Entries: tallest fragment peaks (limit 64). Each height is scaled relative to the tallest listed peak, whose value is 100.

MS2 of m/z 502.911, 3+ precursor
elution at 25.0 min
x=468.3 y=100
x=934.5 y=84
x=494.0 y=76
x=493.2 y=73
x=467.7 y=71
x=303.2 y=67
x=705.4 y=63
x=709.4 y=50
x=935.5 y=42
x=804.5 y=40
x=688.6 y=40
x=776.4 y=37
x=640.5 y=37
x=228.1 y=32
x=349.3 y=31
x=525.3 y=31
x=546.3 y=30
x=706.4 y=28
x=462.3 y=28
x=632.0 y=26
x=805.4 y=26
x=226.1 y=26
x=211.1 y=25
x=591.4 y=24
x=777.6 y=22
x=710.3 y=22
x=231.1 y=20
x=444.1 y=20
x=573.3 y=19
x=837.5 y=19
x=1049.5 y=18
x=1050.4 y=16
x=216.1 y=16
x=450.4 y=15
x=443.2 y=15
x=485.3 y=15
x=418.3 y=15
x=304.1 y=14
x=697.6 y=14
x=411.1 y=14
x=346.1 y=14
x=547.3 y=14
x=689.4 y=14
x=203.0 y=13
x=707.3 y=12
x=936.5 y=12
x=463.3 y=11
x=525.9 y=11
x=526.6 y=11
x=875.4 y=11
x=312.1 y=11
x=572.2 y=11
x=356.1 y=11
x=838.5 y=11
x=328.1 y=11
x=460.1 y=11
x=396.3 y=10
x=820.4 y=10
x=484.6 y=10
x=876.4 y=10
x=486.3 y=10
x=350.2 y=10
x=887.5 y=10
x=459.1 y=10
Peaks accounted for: b2-NH3 (211.1), b2 (228.1), y2 (303.2), y3 (418.3), y7++ (467.7), y8++ (525.3), y4 (546.3), y4 iso1 (547.3), b5 (573.3), y10++ (640.5), y11++ (697.6), y5 (709.4), y5 iso1 (710.3), y6-NH3 (820.4), y6 (837.5), y6 iso1 (838.5), y7 (934.5), y7 iso1 (935.5), y8 (1049.5)
Candidate sequences:
1) LNTEDPQYQDKR (99%)
Molecular formula: C63H99N19O24
Bond coverage: 9 of 11
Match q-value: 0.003
Specificity: one end was not made by the enzyme
Residues whose order the peaks leave open: T3-E4, K11-R12

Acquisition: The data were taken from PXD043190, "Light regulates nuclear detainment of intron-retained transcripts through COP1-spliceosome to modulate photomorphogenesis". Source species: Arabidopsis thaliana. Recorded for this sample: genotype: DCS6 overexpression (YFP tag); treatment: immunoprecipitation bait DCS6 (YFP tag). The digest was prepared with trypsin. Instrument: Orbitrap Fusion (fragmentation by HCD). Expect fragment mass errors of up to 0.5 m/z.